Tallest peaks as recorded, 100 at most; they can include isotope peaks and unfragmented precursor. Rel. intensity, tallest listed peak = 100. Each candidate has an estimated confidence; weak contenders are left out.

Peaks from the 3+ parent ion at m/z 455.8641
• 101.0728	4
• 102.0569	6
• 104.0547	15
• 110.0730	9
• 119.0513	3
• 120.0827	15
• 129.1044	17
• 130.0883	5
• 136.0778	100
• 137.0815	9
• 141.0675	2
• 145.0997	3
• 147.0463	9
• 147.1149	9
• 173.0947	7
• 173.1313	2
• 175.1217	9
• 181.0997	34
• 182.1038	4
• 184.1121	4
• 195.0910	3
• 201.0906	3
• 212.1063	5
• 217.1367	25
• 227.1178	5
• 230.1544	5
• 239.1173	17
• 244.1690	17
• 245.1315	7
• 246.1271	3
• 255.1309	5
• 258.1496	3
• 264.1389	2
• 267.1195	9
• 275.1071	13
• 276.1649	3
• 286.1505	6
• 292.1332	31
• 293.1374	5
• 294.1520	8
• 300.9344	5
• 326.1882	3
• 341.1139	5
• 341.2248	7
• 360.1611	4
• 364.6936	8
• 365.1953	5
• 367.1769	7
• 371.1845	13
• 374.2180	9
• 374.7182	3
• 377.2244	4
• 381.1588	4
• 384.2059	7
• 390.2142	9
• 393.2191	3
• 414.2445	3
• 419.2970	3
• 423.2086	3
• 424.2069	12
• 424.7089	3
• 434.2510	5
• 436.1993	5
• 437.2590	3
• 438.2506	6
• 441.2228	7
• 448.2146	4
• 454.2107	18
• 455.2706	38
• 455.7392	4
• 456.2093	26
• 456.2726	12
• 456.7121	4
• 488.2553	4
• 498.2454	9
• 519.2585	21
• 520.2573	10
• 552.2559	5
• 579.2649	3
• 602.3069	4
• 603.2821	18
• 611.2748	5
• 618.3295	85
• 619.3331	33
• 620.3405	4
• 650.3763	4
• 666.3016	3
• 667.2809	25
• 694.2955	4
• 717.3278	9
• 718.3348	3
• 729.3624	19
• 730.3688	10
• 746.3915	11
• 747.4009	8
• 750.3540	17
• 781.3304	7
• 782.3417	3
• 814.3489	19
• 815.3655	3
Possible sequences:
  THQSMDN[Ammonia-loss]AGFM[Oxidation]K: 0.60
  something else: 0.40
Measured neutral mass: 1364.570 Da
Annotation: 147.1149: y1; 294.1520: y2; 441.2228: y3; 498.2454: y4; 666.3016: y6; 781.3304: y7; 239.1173: b2; 367.1769: b3; 454.2107: b4; 129.1044: y1-H2O; 130.0883: y1-NH3; 230.1544: y2-CH4SO; 377.2244: y3-CH4SO; 423.2086: y3-H2O; 552.2559: y5-NH3; 717.3278: y7-CH4SO; 436.1993: b4-H2O; 101.0728: imm(Q); 104.0547: imm(M); 110.0730: imm(H); 120.0827: imm(F); 718.3348: y7-CH4SO M+1

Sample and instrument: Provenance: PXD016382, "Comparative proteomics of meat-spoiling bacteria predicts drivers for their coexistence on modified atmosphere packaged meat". Protein cleavage by trypsin. Spectra were acquired by HCD fragmentation; the instrument was Q Exactive HF-X.